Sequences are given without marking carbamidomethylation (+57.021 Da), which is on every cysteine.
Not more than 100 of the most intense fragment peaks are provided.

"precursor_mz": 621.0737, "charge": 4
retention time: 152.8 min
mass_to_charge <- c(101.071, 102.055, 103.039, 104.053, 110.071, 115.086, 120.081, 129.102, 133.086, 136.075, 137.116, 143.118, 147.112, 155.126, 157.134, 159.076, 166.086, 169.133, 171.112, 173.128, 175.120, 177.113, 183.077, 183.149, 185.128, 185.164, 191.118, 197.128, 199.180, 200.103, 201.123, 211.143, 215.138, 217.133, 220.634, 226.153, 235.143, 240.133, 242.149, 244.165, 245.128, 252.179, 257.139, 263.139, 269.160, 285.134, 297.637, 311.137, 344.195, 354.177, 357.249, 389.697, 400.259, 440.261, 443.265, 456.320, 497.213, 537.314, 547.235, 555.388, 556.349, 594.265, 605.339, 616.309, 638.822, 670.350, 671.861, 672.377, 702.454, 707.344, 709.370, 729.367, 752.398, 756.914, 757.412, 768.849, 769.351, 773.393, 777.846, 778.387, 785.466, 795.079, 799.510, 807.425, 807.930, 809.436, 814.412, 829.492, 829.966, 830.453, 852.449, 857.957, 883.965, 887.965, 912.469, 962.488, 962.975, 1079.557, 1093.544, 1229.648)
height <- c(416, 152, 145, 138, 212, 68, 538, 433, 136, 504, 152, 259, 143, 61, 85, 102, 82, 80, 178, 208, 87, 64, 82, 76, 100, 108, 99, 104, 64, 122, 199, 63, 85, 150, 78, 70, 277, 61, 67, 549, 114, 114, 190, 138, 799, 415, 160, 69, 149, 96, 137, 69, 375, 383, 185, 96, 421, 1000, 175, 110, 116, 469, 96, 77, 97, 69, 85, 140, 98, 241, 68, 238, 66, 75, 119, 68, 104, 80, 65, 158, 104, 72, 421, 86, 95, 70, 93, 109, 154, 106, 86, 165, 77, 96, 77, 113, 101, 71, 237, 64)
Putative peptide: HFPDPLASSEKEN[Deamidated]TQPFVVLPK
Est. probability: 75%
Could also be: HFPDPLASSEKENTQ[Deamidated]PFVVLPK (25%)
Localization is not certain.
Protein's organism: Homo sapiens | Neutral mass: 2480.266 Da
Ions assigned under the best match:
147.11  y1
244.17  y2
357.25  y3
456.32  y4
555.39  y5
702.45  y6
799.51  y7
400.26  y7^2+
852.45  y15^2+
887.97  y16^2+
285.13  b2
497.21  b4
594.27  b5
297.64  b5^2+
707.34  b6
354.18  b6^2+
778.39  b7
389.70  b7^2+
777.85  b14^2+
129.10  y1-H2O
226.15  y2-H2O
768.85  b14-H2O^2+
769.35  b14-NH3^2+
257.14  a2
344.20  internal-PFV
443.27  internal-PFVV
556.35  internal-PFVVL
101.07  imm. Q
102.06  imm. E
110.07  imm. H
120.08  imm. F

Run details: The specimen is from Homo sapiens. The sample: material: prostate tissue (FFPE radical prostatectomy); extract: whole cell protein extract, SAX fractionated; method: Super-SILAC spike-in reference, Q Exactive. The protease used was trypsin. The data were collected using HCD fragmentation.